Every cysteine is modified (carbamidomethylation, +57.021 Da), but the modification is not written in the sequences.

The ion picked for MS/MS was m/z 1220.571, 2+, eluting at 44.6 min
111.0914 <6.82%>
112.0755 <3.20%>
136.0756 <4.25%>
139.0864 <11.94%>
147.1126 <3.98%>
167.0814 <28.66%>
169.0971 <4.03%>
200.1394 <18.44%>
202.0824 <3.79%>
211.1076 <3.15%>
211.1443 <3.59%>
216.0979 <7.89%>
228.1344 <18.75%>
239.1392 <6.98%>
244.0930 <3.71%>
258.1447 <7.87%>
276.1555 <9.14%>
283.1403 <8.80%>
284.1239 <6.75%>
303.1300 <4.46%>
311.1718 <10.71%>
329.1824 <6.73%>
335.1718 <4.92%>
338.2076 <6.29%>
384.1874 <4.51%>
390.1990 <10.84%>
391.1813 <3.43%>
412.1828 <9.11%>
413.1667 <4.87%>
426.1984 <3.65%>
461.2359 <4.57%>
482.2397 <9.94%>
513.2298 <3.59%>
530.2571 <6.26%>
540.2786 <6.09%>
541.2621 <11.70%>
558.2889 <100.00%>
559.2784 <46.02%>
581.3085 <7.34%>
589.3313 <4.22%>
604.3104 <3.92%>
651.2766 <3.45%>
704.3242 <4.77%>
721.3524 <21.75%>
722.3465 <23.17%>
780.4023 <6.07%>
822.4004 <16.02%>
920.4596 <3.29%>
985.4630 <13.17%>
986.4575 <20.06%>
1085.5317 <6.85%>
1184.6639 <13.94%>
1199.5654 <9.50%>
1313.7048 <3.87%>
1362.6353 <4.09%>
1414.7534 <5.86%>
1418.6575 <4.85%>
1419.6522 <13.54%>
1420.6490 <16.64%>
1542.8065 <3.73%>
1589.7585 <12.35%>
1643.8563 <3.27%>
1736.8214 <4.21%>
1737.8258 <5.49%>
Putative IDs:
#1 NLTNSSSFGLGYN(deam)VYTYPANEK: 0.80
Peak identities: {"136.0756": "imm Y", "147.1126": "y1", "169.0971": "internal PA", "200.1394": "a2", "202.0824": "internal NS", "211.1076": "b2-NH3", "216.0979": "internal TN", "228.1344": "b2", "244.0930": "internal NE", "258.1447": "y2-H2O", "276.1555": "y2", "283.1403": "internal PAN", "303.1300": "internal TNS", "311.1718": "b3-H2O", "329.1824": "b3", "390.1990": "y3", "412.1828": "internal PANE", "426.1984": "b4-NH3", "461.2359": "y4", "513.2298": "b5-NH3", "530.2571": "b5", "540.2786": "y5-H2O", "541.2621": "y5-NH3", "558.2889": "y5", "704.3242": "b7", "721.3524": "y6", "822.4004": "y7", "985.4630": "y8", "1199.5654": "y10", "1362.6353": "y11", "1419.6522": "y12", "1420.6490": "y12 iso1", "1589.7585": "y14", "1736.8214": "y15", "1737.8258": "y15 iso1"}

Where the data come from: The analysed material came from Prevotella intermedia ATCC 25611 = DSM 20706. Conditions of this sample: strain: ATCC 25611. The protein sample was treated with trypsin for digestion. Instrument used: Orbitrap Fusion Lumos.